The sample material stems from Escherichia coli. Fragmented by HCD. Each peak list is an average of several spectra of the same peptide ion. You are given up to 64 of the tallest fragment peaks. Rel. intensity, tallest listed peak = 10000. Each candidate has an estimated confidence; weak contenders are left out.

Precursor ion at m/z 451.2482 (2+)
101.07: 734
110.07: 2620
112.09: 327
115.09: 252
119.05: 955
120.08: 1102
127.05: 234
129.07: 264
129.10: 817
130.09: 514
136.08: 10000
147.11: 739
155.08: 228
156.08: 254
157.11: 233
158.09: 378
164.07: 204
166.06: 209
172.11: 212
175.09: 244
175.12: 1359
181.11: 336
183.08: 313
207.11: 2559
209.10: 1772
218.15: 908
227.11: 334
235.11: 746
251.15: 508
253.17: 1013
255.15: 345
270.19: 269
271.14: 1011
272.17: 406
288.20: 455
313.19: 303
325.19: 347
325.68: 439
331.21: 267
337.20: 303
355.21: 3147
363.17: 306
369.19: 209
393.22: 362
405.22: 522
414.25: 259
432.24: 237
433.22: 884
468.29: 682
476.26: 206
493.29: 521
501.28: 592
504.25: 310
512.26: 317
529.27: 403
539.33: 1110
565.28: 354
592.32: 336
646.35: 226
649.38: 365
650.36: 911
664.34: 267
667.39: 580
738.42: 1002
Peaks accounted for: y1 = 147.11; y2 = 218.15; y3 = 355.21; y4 = 468.29; y5 = 539.33; y6 = 667.39; y7 = 738.42; b2 = 235.11; b3 = 363.17; y1-H2O = 129.10; y1-NH3 = 130.09; y3-H2O = 337.20; y6-NH3 = 650.36; y6-NH3^2+ = 325.68; b5-H2O = 529.27; b7-H2O^2+ = 369.19; a1 = 136.08; a2 = 207.11; internal HA-CO = 181.11; internal HA = 209.10; internal IH = 251.15; internal AQA = 271.14; internal QAI = 313.19; internal AIHA = 393.22; immonium Q = 101.07; immonium H = 110.07; immonium F = 120.08
Ranking: {"F[Oxidation]AQAIHAK": "firm, 99%"}
PTMs: oxidation on F1
Theoretical neutral mass: 900.4818 Da
Backbone bonds with an ion: 7 of 7
Species: Escherichia coli
Order taken from the database: none